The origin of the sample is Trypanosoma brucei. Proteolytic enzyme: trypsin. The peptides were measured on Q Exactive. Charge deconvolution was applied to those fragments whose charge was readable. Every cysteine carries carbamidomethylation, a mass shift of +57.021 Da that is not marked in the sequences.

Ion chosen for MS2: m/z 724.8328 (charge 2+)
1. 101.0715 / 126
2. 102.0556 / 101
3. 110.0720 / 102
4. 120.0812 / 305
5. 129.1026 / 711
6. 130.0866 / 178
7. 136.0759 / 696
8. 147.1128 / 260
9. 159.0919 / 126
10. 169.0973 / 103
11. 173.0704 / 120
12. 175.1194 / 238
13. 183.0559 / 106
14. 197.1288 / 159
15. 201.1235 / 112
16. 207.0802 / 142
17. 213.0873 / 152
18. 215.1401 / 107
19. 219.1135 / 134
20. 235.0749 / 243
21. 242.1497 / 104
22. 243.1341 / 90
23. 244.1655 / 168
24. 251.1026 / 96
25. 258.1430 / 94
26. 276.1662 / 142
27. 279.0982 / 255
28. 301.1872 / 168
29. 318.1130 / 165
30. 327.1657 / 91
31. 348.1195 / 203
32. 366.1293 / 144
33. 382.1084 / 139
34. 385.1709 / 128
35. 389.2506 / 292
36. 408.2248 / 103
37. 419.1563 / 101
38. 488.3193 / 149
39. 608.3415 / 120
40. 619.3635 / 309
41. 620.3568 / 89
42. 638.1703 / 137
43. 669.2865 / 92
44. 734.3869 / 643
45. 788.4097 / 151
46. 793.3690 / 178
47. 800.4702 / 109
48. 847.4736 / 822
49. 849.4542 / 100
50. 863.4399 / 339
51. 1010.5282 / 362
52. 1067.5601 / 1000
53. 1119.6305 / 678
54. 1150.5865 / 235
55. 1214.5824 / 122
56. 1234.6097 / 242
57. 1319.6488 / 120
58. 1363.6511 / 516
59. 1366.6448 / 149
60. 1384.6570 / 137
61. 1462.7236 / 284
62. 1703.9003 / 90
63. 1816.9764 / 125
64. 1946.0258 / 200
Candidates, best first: {"M[+15.9949]SM[+15.9949]GYLDMVLTR": 0.99}
Modified residues: oxidation on M1 and oxidation on M3
Error: +0.1 ppm
Explained intensity: 40%
Bond coverage: 10 of 11
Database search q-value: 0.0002
Stretches of unproven order: M1-S2
Marked peaks: 1067.5601 is y9+ | 847.4736 is y7+ | 136.0759 is immonium Y | 734.3869 is y6+ | 1010.5282 is y8+ | 619.3635 is y5+ | 389.2506 is y3+ | 235.0749 is b2+ | 175.1194 is y1+ | 1150.5865 is y10-CH4SO+ | 318.1130 is b3-CH4SO+ | 488.3193 is y4+ | 276.1662 is y2+ | 207.0802 is a2+ | 382.1084 is b3+ | 1214.5824 is y10+